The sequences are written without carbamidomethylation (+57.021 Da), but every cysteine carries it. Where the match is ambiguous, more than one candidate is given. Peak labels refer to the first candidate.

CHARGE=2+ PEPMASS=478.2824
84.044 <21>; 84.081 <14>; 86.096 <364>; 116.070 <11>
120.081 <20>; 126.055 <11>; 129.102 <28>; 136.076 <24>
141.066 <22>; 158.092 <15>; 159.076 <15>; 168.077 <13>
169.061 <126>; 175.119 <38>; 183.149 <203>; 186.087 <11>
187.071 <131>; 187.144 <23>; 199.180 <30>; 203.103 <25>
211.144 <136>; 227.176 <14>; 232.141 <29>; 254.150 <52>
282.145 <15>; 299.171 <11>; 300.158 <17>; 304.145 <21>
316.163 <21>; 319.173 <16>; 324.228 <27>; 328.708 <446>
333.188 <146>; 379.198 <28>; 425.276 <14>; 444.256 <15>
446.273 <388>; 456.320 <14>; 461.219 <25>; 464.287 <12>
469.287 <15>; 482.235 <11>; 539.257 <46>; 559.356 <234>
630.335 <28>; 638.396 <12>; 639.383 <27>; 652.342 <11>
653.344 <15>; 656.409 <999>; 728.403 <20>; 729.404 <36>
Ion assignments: 175.119 y1, 232.141 y2, 446.273 y4, 559.356 y5, 656.409 y6, 328.708 y6++, 187.071 b2, 300.158 b3, 158.092 y1-NH3, 638.396 y6-H2O, 639.383 y6-NH3, 169.061 b2-H2O, 282.145 b3-H2O, 379.198 b4-H2O, 159.076 a2, 183.149 internal IP-CO, 211.144 internal IP, 324.228 internal IPI, 425.276 internal IPIT, 84.044 imm. E-H2O, 86.096 imm. L/I
Matches:
- GEIPITIGR | 85%
- GEIPIITGR | 10%
These differ by one swap of neighbours.
Modified residues: none
Formula: C42H74N12O13
Calculated monoisotopic mass: 954.5498 Da
Error: +0.4 ppm
Explained intensity: 81%
Cleavages seen: 6 of 8
From protein: non-specific serine/threonine protein kinase (KIW84_072205, A0A9D4VLI0)
Species: Pisum sativum
Precursor neutral mass: 954.550 Da
Likely co-fragmented peptide: TLKLPPELGYGSR (3+, m/z 477.61): 319.173 y3, 456.320 b4, 482.235 y4, 539.257 y5, 652.342 y6

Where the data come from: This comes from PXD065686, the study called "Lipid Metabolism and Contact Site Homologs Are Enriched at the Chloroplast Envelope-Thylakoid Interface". Sample from Lathyrus oleraceus. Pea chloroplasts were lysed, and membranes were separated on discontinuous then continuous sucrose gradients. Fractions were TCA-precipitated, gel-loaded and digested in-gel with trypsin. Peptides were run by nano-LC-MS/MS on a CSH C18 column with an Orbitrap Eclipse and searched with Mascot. The sample: material: chloroplast membrane fraction; extract: sucrose gradient membrane fraction, in-gel tryptic digest. The protease used was trypsin. The mass spectrometer was Orbitrap Eclipse.